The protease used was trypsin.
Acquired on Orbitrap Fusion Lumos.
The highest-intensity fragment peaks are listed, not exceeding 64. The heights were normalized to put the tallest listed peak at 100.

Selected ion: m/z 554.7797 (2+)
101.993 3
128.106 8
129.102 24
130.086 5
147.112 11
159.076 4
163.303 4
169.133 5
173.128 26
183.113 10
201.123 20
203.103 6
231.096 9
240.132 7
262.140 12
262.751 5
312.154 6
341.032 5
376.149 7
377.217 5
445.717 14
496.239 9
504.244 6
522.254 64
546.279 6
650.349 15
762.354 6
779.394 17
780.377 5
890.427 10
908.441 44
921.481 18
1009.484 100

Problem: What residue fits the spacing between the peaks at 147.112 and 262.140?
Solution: A gap of 115.028 fits aspartate (D), residue mass 115.027.

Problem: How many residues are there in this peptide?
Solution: Length: 9 residues.

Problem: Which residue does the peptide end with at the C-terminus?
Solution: Lysine [K].

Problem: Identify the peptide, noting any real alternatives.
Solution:
1. VTEEKPYDK (99%)

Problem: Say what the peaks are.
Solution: y1 = 147.112; y2 = 262.140; y4 = 522.254; y5 = 650.349; y6 = 779.394; y7 = 908.441; y8 = 1009.484; b2 = 201.123; y1-H2O = 129.102; y1-NH3 = 130.086; y4-H2O = 504.244; y7-H2O = 890.427; y7-H2O^2+ = 445.717; y8-H2O^2+ = 496.239; b2-H2O = 183.113; b3-H2O = 312.154; a2 = 173.128; int. TE-CO = 203.103; int. TE = 231.096; int. PYD = 376.149